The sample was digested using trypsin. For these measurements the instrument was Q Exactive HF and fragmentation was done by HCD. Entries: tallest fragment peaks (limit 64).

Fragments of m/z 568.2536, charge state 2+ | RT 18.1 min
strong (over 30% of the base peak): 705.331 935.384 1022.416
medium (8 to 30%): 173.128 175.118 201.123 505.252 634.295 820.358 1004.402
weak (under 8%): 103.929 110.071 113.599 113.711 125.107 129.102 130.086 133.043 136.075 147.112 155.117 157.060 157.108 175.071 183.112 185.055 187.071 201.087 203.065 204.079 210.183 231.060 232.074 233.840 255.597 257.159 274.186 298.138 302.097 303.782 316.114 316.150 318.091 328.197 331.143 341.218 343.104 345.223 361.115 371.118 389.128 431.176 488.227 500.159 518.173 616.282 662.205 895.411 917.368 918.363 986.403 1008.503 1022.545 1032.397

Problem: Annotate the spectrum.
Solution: 175.118 is y1 +R | 274.186 is y2 +V | 345.223 is y3 +A | 505.252 is y4 +C(+57.02) | 634.295 is y5 +E | 705.331 is y6 +A | 820.358 is y7 +D | 935.384 is y8 +D | 1022.416 is y9 +S | 201.123 is b2 +IS | 316.150 is b3 +D | 431.176 is b4 +D | 157.108 is y1-H2O | 257.159 is y2-NH3 | 328.197 is y3-NH3 | 488.227 is y4-NH3 | 616.282 is y5-H2O | 917.368 is y8-H2O | 918.363 is y8-NH3 | 1004.402 is y9-H2O | 183.112 is b2-H2O | 298.138 is b3-H2O | 173.128 is a2 | 175.071 is SD-CO internal | 185.055 is SD-H2O internal | 187.071 is DA internal | 201.087 is AE internal | 203.065 is SD internal | 204.079 is C(+57.02)A-CO internal | 231.060 is DD internal | 232.074 is C(+57.02)A internal | 302.097 is DDA internal | 316.114 is DAE internal | 318.091 is SDD internal | 331.143 is C(+57.02)AV internal | 343.104 is AEC(+57.02)-H2O internal | 361.115 is AEC(+57.02) internal | 389.128 is SDDA internal | 133.043 is immonium C(cam)

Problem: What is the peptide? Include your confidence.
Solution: ISDDAEC(+57.02)AVR - 99%

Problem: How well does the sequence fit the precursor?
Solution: Theoretical m/z = 568.2560, thus error = -4.3 ppm.